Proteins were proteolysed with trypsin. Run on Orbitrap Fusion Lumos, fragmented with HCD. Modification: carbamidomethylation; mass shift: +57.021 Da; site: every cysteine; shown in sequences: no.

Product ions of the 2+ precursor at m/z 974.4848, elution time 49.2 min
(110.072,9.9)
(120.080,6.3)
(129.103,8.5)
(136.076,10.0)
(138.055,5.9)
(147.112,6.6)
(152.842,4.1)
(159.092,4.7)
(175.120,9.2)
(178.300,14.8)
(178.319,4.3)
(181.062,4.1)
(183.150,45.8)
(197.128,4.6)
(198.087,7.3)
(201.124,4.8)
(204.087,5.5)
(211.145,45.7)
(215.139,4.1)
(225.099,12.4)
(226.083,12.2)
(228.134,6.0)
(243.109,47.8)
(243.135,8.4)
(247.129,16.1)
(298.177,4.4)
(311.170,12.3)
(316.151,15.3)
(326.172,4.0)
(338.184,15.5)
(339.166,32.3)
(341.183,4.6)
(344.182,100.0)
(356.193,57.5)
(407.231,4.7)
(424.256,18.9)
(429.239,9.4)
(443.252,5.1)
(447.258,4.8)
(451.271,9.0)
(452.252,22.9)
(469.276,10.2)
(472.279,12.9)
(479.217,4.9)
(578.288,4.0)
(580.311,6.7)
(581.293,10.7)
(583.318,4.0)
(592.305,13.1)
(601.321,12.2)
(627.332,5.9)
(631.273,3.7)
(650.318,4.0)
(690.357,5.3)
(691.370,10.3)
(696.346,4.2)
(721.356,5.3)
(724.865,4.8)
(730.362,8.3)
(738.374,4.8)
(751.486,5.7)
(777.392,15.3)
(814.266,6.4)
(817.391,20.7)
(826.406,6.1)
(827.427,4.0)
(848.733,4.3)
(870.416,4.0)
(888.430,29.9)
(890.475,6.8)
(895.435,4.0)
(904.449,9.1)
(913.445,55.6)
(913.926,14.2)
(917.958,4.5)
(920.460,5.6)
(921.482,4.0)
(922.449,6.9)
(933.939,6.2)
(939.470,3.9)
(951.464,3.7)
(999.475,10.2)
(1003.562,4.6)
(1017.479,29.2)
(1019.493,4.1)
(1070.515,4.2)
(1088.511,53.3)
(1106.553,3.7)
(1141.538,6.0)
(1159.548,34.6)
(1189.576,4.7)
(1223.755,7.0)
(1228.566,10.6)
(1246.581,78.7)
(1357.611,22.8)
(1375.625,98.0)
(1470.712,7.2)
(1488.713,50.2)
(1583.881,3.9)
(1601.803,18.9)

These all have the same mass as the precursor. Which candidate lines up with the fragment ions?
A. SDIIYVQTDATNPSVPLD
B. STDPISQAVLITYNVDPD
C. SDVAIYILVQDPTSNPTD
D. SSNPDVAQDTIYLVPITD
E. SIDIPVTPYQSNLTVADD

A
Ion types: b and y; matched: 11 for A, 0 for B, 0 for C, 0 for D and 3 for E.

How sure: 99%
Matched peaks: 136.076 is imm Y, 247.129 is y2, 316.151 is b3, 326.172 is y3-18, 344.182 is y3, 429.239 is b4, 443.252 is y4, 592.305 is b5, 627.332 is y6, 691.370 is b6, 895.435 is y9-18, 913.445 is y9, 920.460 is b8, 1017.479 is b9-18, 1088.511 is b10-18, 1106.553 is b10, 1189.576 is b11-18, 1488.713 is b14-17